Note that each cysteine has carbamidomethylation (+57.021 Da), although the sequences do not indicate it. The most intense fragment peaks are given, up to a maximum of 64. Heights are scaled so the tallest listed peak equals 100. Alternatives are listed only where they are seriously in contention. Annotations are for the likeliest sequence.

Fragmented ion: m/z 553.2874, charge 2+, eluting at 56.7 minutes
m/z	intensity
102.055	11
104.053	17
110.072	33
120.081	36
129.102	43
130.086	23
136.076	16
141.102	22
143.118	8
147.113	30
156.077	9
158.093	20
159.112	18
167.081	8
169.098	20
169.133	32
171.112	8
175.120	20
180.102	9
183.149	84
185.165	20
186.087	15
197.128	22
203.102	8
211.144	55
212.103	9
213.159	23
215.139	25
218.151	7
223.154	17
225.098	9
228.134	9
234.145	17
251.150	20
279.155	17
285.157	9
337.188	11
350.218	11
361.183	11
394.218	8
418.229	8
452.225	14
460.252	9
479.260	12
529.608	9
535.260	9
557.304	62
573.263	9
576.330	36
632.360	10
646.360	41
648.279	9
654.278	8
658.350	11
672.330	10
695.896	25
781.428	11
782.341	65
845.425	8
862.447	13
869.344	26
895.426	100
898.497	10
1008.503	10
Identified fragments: imm Y at 136.076, y1-NH3 at 158.093, y1 at 175.120, a2 at 183.149, b2 at 211.144, y3 at 452.225, y5 at 654.278, y7 at 782.341, y8 at 895.426, y9 at 1008.503
Assignment: PIIGASDNYR, 99%
Chemical formula: C48H76N14O16; Calculated mass: 1104.5564 Da; Bond coverage: 6 of 9; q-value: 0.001; Residues the ladder does not order: G4-A5, S6-D7, N8-Y9

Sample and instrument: The digesting enzyme was trypsin. The fragments were produced by HCD.